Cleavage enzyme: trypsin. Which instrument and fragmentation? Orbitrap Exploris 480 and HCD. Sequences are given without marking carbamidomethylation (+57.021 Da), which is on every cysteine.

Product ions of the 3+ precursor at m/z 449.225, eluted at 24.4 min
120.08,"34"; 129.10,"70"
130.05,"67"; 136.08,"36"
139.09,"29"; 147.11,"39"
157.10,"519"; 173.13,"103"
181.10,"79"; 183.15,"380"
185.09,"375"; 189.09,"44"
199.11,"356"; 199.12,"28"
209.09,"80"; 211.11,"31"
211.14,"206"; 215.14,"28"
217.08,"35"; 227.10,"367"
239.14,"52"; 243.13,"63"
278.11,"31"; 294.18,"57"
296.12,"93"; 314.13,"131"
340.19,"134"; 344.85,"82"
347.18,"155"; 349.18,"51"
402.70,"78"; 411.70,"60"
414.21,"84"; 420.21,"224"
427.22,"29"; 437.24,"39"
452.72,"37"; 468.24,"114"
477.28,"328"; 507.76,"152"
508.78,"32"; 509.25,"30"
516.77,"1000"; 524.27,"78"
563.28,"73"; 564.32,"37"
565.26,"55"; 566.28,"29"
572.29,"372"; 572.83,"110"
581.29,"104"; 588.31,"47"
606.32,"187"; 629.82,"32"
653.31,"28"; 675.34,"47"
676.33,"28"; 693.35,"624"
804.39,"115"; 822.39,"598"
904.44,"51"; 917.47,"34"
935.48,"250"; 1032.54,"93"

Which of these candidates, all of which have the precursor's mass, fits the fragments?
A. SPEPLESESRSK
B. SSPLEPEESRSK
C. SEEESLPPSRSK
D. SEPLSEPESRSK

Selected: A, SPEPLESESRSK. b and y ions matched: 18 for A, 5 for B, 5 for C and 10 for D.

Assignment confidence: 99%
Explained peaks: {"516.77": "y9^2", "693.35": "y6", "822.39": "y7", "157.10": "a2", "183.15": "int. PL-CO", "185.09": "b2", "572.29": "y10-H2O^2", "227.10": "int. PE", "199.11": "int. PE-CO", "477.28": "y4", "935.48": "y8", "420.21": "y11^3", "211.14": "int. PL", "606.32": "y5", "347.18": "y6^2", "507.76": "y9-H2O^2", "340.19": "int. EPL", "314.13": "b3", "804.39": "y7-H2O", "468.24": "y8^2", "581.29": "y10^2", "296.12": "b3-H2O", "1032.54": "y9", "344.85": "y9^3", "209.09": "int. PE-H2O", "402.70": "y7-H2O^2", "524.27": "b5", "129.10": "y1-H2O", "243.13": "int. LE", "411.70": "y7^2", "239.14": "y4^2", "588.31": "y5-H2O", "675.34": "y6-H2O", "189.09": "int. ES-CO", "147.11": "y1", "437.24": "int. PEPL", "217.08": "int. ES", "917.47": "y8-H2O", "629.82": "y11^2", "427.22": "int. PLES", "566.28": "int. PEPLE", "653.31": "b6", "676.33": "y6-NH3", "215.14": "int. LE-CO"}